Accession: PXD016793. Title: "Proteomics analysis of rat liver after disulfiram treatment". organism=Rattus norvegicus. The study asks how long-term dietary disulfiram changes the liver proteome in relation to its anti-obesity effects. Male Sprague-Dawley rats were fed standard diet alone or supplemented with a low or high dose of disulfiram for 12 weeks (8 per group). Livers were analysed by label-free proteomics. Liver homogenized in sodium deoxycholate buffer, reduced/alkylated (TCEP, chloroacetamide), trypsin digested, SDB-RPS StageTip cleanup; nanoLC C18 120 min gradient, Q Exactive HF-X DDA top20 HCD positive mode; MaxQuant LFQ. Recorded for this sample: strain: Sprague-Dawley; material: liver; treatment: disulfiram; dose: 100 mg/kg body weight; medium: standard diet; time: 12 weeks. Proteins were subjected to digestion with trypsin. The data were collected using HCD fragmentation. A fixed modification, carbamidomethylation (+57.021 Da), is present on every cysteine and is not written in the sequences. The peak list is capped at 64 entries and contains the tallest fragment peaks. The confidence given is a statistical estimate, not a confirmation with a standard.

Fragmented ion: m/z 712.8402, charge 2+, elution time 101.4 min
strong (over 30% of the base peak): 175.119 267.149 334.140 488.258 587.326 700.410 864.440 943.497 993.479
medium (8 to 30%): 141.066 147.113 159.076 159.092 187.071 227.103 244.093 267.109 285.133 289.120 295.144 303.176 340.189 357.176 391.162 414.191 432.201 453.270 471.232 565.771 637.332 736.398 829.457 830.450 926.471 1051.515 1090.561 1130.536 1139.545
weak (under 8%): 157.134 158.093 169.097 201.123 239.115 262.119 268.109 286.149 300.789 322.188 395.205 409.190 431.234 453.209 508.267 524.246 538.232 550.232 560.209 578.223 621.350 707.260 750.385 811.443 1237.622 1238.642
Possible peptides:
- FFHENEIWFR [confident]
Mods: none; Elemental formula: C70H89N17O16; Error: -1.0 ppm; Cleavages seen: 8 of 9; Source protein: Coagulation factor XII (F12, D3ZTE0); Protein positions: 142-151; Taxon: Rattus norvegicus; Observed mass: 1423.666 Da; Residues whose order the peaks leave open: none
What each peak is: 158.093 y1-NH3, 159.092 imm. W, 175.119 y1, 267.149 a2, 295.144 b2, 322.188 y2, 357.176 int(NEI), 414.191 b3-H2O, 432.201 b3, 508.267 y3, 565.771 y8^2, 621.350 y4, 750.385 y5, 864.440 y6, 993.479 y7, 1130.536 y8
Probable co-eluting peptide: DDGSWEVIEGYR (2+), giving 395.205 y3, 524.246 y4, 637.332 y5, 736.398 y6, 1051.515 y8